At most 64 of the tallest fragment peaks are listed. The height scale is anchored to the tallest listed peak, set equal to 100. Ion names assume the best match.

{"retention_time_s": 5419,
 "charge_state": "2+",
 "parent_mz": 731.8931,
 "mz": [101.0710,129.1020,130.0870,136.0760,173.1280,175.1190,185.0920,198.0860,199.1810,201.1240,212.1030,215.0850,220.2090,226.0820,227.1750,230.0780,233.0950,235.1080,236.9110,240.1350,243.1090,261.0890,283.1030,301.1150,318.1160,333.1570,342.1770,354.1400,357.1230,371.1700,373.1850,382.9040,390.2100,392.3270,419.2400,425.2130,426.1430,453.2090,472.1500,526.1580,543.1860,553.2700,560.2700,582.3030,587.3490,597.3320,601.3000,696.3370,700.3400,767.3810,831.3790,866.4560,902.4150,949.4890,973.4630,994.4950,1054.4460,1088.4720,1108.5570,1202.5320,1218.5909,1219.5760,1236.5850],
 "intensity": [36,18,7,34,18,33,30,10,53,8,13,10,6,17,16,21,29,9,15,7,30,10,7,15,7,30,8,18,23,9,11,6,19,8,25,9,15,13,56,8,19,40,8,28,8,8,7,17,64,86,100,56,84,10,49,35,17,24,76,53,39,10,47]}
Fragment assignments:
175.1190,y1 +R
419.2400,y3 +PF
582.3030,y4 +Y
696.3370,y5 +N
767.3810,y6 +A
866.4560,y7 +V
994.4950,y8 +Q
1108.5570,y9 +N
227.1750,b2 +LI
597.3320,b5 +QNQ
425.2130,y7-NH3^2+
1219.5760,y10-NH3
199.1810,a2
342.1770,internal NQV
371.1700,internal QNQ
101.0710,Imm-Q
136.0760,Imm-Y
ID: LIQNQVANYPFR
Match confidence: almost certain, 99%
Alternative assignments: none found
Modified residues: none
Monoisotopic mass: 1461.7728 Da
Precursor mass error: -0.8 ppm
Intensity explained: 34%
Backbone bonds with an ion: 9 of 11
Observed mass: 1461.772 Da
Order taken from the database: P10-F11
Further peaks fit a co-eluting peptide: EMNDAAMFYTNR/2 at m/z 731.81, with b2 261.0890, y3 390.2100, y4 553.2700, y5 700.3400, y6 831.3790, y7 902.4150, y10 1202.5320

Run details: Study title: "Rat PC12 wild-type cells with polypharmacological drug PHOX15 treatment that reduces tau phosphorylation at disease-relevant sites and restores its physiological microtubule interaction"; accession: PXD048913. organism=Rattus norvegicus. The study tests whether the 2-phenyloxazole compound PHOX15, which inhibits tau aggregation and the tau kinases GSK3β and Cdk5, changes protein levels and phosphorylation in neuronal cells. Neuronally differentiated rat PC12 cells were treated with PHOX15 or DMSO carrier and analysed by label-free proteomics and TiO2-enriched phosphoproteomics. Digestion was done with trypsin. Acquisition instrument: Q Exactive.